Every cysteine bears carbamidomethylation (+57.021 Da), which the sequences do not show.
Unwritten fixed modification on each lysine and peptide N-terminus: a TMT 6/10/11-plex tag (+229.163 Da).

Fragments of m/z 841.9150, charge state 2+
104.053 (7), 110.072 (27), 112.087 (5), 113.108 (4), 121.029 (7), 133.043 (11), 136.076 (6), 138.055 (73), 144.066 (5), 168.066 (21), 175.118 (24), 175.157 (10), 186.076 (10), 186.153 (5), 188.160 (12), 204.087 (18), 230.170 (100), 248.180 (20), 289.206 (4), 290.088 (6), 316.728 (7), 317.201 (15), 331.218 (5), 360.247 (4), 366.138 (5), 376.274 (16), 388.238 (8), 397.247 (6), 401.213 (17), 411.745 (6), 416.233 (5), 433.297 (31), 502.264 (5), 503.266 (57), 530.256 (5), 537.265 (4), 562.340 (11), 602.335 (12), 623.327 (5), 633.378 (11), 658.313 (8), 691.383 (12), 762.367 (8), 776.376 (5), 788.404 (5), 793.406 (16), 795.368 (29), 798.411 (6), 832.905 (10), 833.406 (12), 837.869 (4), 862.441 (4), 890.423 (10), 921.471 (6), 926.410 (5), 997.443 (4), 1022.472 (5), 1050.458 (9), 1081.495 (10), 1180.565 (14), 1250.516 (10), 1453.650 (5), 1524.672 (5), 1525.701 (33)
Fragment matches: y1 +K = 376.274, y2 +G = 433.297, y3 +E = 562.340, y4 +A = 633.378, y5 +C = 793.406, y6 +Q = 921.471, y7 +C = 1081.495, y8 +V = 1180.565, b1 +S = 317.201, b2 +A = 388.238, b3 +D = 503.266, b4 +V = 602.335, b5 +C = 762.367, b6 +Q = 890.423, b7 +C = 1050.458, y5-17 = 776.376, a1 = 289.206, a2 = 360.247, precursor-18^2 = 832.905, precursor-17^2 = 833.406, imm. C(cam) = 133.043, cleaved tag = 230.170
Likeliest peptide: SADVCQCAEGK
Posterior probability: 0.99
Modified residues: only the fixed ones
Monoisotopic mass: 1681.8169 Da
Precursor error: -0.9 ppm
Matched intensity: 45%
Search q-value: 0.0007
Precursor neutral mass: 1681.815 Da
Peptide ends: one end was not made by the enzyme
Order not fixed by the main ion series: none

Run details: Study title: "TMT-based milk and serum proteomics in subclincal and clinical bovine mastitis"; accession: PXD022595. Sample origin: Bos taurus. Recorded for this sample: material: serum. The peptides come from proteins digested with trypsin. Mass spectrometer: Q Exactive.